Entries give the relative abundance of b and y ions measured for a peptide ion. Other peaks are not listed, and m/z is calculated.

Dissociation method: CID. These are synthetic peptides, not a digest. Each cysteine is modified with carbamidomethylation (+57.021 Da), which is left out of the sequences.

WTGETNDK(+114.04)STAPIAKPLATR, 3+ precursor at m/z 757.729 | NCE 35
230.648[1] "y4^2" / 276.167[1] "y2" /
288.134[10] "b2" / 343.221[3] "y6^2" /
345.156[1] "b3" / 347.204[2] "y3" /
378.740[3] "y7^2" / 435.282[1] "y8^2" /
460.288[2] "y4" / 474.198[8] "b4" /
483.808[94] "y9^2" / 519.327[20] "y10^2" /
523.731[2] "b8^2" / 557.341[84] "y5" /
569.851[10] "y11^2" / 575.246[3] "b5" /
613.367[22] "y12^2" / 617.770[5] "b10^2" /
653.289[6] "b11^2" / 685.436[26] "y6" /
689.289[10] "b6" / 701.815[1] "b12^2" /
734.436[36] "y13^2" / 791.949[18] "y14^2" /
793.876[3] "b14^2" / 804.316[11] "b7" /
848.971[22] "y15^2" / 857.923[6] "b15^2" /
869.557[9] "y8" / 899.495[86] "y16^2" /
906.450[3] "b16^2" / 962.992[1] "b17^2" /
964.016[10] "y17^2" / 966.609[60] "y9" /
992.527[100] "y18^2" / 998.510[3] "b18^2" /
1037.647[6] "y10" / 1043.050[43] "y19^2" /
1046.454[5] "b8" / 1049.034[7] "b19^2" /
1133.486[1] "b9" / 1138.694[2] "y11" /
1225.726[2] "y12" / 1234.533[3] "b10" /
1305.571[13] "b11" / 1515.707[2] "b13"

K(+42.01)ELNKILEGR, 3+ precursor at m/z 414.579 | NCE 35
232.140[8] "y2" / 237.637[16] "y4^2" /
294.179[3] "y5^2" / 300.155[1] "b2" /
328.192[41] "b5^2" / 358.227[2] "y6^2" /
361.183[27] "y3" / 384.734[73] "b6^2" /
441.276[22] "b7^2" / 474.267[100] "y4" /
505.798[11] "b8^2" / 527.282[1] "b4" /
536.311[6] "y9^2" / 587.351[10] "y5" /
655.377[21] "b5" / 768.461[9] "b6"

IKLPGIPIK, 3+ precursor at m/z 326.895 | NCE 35
130.602[1] "y2^2" / 147.113[3] "y1" /
179.128[49] "y3^2" / 242.186[1] "b2" /
255.176[2] "b5^2" / 260.197[3] "y2" /
311.718[45] "b6^2" / 312.708[19] "y6^2" /
357.250[100] "y3" / 360.244[2] "b7^2" /
369.250[3] "y7^2" / 416.786[2] "b8^2" /
433.297[11] "y8^2" / 509.345[28] "b5" /
622.429[13] "b6"

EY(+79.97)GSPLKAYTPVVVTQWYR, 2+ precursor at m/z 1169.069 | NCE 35
338.182[2] "y2" / 517.133[1] "b4" /
524.262[9] "y3" / 574.317[1] "y9^2" /
624.840[1] "y10^2" / 652.320[5] "y4" /
727.270[2] "b6" / 753.368[29] "y5" /
805.938[10] "y13^2" / 852.436[35] "y6" /
855.365[5] "b7" / 862.480[3] "y14^2" /
911.007[21] "y15^2" / 926.402[4] "b8" /
951.505[28] "y7" / 954.523[6] "y16^2" /
983.033[10] "y17^2" / 1000.482[1] "b17^2" /
1050.573[3] "y8" / 1082.014[2] "b18^2" /
1089.465[17] "b9" / 1104.548[13] "y18^2" /
1147.626[100] "y9" / 1190.513[4] "b10" /
1248.674[62] "y10" / 1287.566[2] "b11" /
1386.634[3] "b12" / 1411.737[41] "y11" /
1482.774[63] "y12" / 1485.703[8] "b13" /
1584.771[6] "b14" / 1610.869[14] "y13" /
1813.877[2] "b16" / 1821.006[1] "y15" /
1965.059[1] "y17"

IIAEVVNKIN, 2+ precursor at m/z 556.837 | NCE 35
227.175[13] "b2" / 246.145[9] "y2" /
294.179[2] "y5^2" / 298.213[6] "b3" /
374.240[5] "y3" / 408.235[2] "y7^2" /
427.255[9] "b4" / 434.269[49] "b8^2" /
443.753[8] "y8^2" / 488.283[19] "y4" /
490.811[21] "b9^2" / 500.295[24] "y9^2" /
526.324[31] "b5" / 587.351[69] "y5" /
625.392[12] "b6" / 686.420[14] "y6" /
739.435[6] "b7" / 815.462[6] "y7" /
867.530[40] "b8" / 886.499[28] "y8" /
980.614[100] "b9"

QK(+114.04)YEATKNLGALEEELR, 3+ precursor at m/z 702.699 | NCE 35
288.203[23] "y2" / 338.169[2] "y5^2" /
367.677[1] "b5^2" / 371.204[3] "b2" /
394.711[6] "y6^2" / 417.246[11] "y3" /
418.201[3] "b6^2" / 430.230[2] "y7^2" /
458.740[2] "y8^2" / 482.248[2] "b7^2" /
515.282[4] "y9^2" / 534.267[2] "b3" /
539.270[2] "b8^2" / 546.288[38] "y4" /
572.304[5] "y10^2" / 595.812[8] "b9^2" /
624.323[3] "b10^2" / 636.351[16] "y11^2" /
659.841[20] "b11^2" / 663.310[3] "b4" /
675.331[78] "y5" / 686.875[18] "y12^2" /
716.383[9] "b12^2" / 722.394[29] "y13^2" /
780.904[5] "b13^2" / 786.915[28] "y14^2" /
788.415[64] "y6" / 835.394[5] "b6" /
845.426[2] "b14^2" / 859.452[32] "y7" /
868.447[75] "y15^2" / 909.947[4] "b15^2" /
916.473[100] "y8" / 963.489[2] "b7" /
966.489[3] "b16^2" / 989.516[4] "y16^2" /
1029.557[15] "y9" / 1143.600[15] "y10"

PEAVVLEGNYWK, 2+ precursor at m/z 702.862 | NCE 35
227.103[14] "b2" / 298.140[30] "b3" /
333.192[7] "y2" / 397.208[36] "b4" /
496.277[34] "b5" / 609.361[28] "b6" /
610.298[13] "y4" / 667.320[57] "y5" /
738.403[24] "b7" / 795.425[5] "b8" /
796.362[56] "y6" / 909.446[100] "y7" /
1008.515[94] "y8" / 1072.531[9] "b10" /
1107.583[23] "y9" / 1178.620[40] "y10" /
1258.610[7] "b11" / 1307.663[5] "y11"

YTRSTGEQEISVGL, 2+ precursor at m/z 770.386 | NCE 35
265.118[2] "b2" / 288.192[8] "y3" /
375.224[22] "y4" / 421.219[10] "b3" /
462.215[2] "b8^2" / 488.308[11] "y5" /
508.251[5] "b4" / 526.736[6] "b9^2" /
583.278[22] "b10^2" / 609.299[27] "b5" /
617.350[65] "y6" / 626.794[29] "b11^2" /
638.331[3] "y12^2" / 666.321[3] "b6" /
676.328[60] "b12^2" / 704.839[62] "b13^2" /
745.409[21] "y7" / 795.363[15] "b7" /
874.452[2] "y8" / 923.422[19] "b8" /
931.473[4] "y9" / 1032.521[1] "y10" /
1052.464[28] "b9" / 1119.553[4] "y11" /
1165.548[100] "b10" / 1252.580[26] "b11" /
1275.654[1] "y12" / 1351.649[4] "b12"

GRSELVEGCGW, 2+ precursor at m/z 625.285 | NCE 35
205.097[8] "y1" / 214.130[1] "b2" /
262.119[21] "y2" / 386.203[3] "b7^2" /
414.714[1] "b8^2" / 422.149[11] "y3" /
430.204[5] "b4" / 479.171[38] "y4" /
494.729[3] "b9^2" / 523.240[10] "b10^2" /
543.289[28] "b5" / 596.774[6] "y10^2" /
608.213[80] "y5" / 642.357[100] "b6" /
707.282[22] "y6" / 771.400[68] "b7" /
820.366[6] "y7" / 828.421[13] "b8" /
988.452[40] "b9" / 1036.440[3] "y9" /
1045.473[28] "b10"